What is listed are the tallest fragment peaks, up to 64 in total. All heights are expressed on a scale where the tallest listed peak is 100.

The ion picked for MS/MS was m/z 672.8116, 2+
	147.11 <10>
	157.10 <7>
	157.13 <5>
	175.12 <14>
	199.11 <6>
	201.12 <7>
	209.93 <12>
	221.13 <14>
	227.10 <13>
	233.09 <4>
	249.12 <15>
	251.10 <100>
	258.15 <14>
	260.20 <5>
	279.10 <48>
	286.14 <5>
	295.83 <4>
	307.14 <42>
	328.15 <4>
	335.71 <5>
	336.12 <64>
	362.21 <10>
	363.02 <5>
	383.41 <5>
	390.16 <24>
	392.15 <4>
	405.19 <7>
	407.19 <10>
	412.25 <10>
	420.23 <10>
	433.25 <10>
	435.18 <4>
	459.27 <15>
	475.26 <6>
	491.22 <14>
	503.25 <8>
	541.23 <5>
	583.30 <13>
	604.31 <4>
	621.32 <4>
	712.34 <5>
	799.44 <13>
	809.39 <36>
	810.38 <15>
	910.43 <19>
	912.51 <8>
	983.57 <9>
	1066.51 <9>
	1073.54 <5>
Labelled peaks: 147.11 [y1], 157.10 [GV internal], 199.11 [TP internal], 201.12 [VT internal], 227.10 [PE internal], 251.10 [a2], 258.15 [GVT internal], 279.10 [b2], 307.14 [y2], 336.12 [b3], 390.16 [PEY internal], 405.19 [y6(2+)], 407.19 [a4], 420.23 [y3], 435.18 [b4], 491.22 [TPEY internal], 503.25 [PEYI internal], 583.30 [y4], 712.34 [y5], 809.39 [y6], 910.43 [y7], 1066.51 [y9]
Candidate peptides: {"DYGVTPEYIC(+57.02)K": "99%"}
Modifications: carbamidomethylation on C10
Elemental formula: C60H89N13O20S
Precursor error: +1.4 ppm
Intensity explained: 69%
Bond coverage: 9 of 10
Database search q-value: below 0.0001
Source protein: Enkurin (ENKUR, Q8TC29)
Protein's organism: Homo sapiens

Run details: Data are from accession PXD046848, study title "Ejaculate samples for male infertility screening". Taxonomy: Homo sapiens. Conditions of this sample: material: spermatozoa; clinical group: healthy normozoospermic fertile. Proteolytic enzyme: trypsin. The instrument was Q Exactive HF.